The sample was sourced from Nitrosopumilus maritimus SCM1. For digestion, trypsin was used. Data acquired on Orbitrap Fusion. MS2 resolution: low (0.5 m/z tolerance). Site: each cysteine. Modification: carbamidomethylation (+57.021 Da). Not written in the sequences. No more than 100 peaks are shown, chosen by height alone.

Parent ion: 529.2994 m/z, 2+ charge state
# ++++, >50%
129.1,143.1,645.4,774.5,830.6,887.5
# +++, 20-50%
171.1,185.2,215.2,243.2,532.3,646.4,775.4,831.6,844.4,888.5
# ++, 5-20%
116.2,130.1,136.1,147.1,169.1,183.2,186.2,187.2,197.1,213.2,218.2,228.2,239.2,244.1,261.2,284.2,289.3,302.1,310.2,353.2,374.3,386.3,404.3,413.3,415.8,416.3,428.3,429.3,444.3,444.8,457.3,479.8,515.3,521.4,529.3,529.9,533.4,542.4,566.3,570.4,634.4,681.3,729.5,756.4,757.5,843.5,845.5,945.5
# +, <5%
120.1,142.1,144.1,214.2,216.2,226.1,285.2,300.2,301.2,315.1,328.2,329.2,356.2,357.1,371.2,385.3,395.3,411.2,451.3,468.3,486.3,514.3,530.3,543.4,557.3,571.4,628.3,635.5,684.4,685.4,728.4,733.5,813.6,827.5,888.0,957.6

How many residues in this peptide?
Its length is 10 residues.

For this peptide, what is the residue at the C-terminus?
K (lysine).

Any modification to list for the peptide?
The answer is no.

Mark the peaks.
ion	m/z
y1 +K	147.1
y2 +A	218.2
y3 +A	289.3
y4 +D	404.3
y5 +Q	532.3
y6 +I	645.4
y7 +E	774.5
y8 +I	887.5
y8^2	444.3
b2 +GI	171.1
b3 +I	284.2
b4 +E	413.3
y1-H2O	129.1
y4-H2O	386.3
y5-H2O	514.3
y5-NH3	515.3
y6-NH3	628.3
y7-H2O	756.4
b4-H2O	395.3
a2	143.1
a4	385.3
y5 iso1	533.4
y6 iso1	646.4
y7-H2O iso1	757.5
y7 iso1	775.4

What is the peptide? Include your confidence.
1. GIIEIQDAAK, 99%